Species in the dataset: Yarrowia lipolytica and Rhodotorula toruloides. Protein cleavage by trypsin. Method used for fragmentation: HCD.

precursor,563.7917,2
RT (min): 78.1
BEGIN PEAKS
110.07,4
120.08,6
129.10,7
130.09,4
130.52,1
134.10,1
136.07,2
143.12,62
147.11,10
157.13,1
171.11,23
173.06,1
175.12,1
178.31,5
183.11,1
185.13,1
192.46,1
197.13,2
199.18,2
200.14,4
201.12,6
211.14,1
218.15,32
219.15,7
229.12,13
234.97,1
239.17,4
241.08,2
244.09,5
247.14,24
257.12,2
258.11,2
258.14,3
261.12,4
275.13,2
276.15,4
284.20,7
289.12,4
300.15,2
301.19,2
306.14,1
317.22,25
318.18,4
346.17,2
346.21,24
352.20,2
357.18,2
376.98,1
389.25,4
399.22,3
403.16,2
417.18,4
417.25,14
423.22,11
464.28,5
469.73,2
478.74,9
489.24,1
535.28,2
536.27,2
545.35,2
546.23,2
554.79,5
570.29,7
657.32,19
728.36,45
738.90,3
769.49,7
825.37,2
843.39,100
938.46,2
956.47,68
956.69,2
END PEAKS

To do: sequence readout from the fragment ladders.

Precursor: m/z 563.7917; charge: 2+; neutral mass: 1125.569 Da.

The y-ion series, read from the C-terminus, with a start of 19.018 (water plus a proton):
y1 147.11: +128.09 = K
y2 276.15: +129.04 = E
y3 423.22: +147.07 = F
y4 570.29: +147.07 = F
y5 657.32: +87.03 = S
y6 728.36: +71.04 = A
y7 843.39: +115.03 = D
y8 956.47: +113.08 = L/I
From the last y ion to the intact peptide (MH+): 170.11 = maybe A + V, or G + L/I; order not shown

b fragments, read from the N-terminus, starting with one proton (1.007):
b2 171.11: +170.10 = maybe A + V, or G + L/I; order not shown
b3 284.20: +113.09 = L/I
b4 399.22: +115.02 = D

These singly charged ions give only part of the sequence: <170.10>LDASFFEK. Any L could be I.

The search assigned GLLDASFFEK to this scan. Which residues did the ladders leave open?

GL accounts for the 170.10 gap (calc. 170.106).
Peptide mass: 1125.571 Da (calculated).

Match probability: 99%
Peak labels: 120.08 imm(F), 129.10 y1-H2O+, 130.09 y1-NH3+, 143.12 a2+, 147.11 y1+, 171.11 b2+, 201.12 internal LD-CO, 229.12 internal LD, 258.14 y2-H2O+, 276.15 y2+, 284.20 b3+, 300.15 internal LDA, 306.14 internal ASF, 399.22 b4+, 423.22 y3+, 469.73 y8-H2O++, 478.74 y8++, 535.28 y9++, 554.79 prec-H2O++, 570.29 y4+, 657.32 y5+, 728.36 y6+, 825.37 y7-H2O+, 843.39 y7+, 938.46 y8-H2O+, 956.47 y8+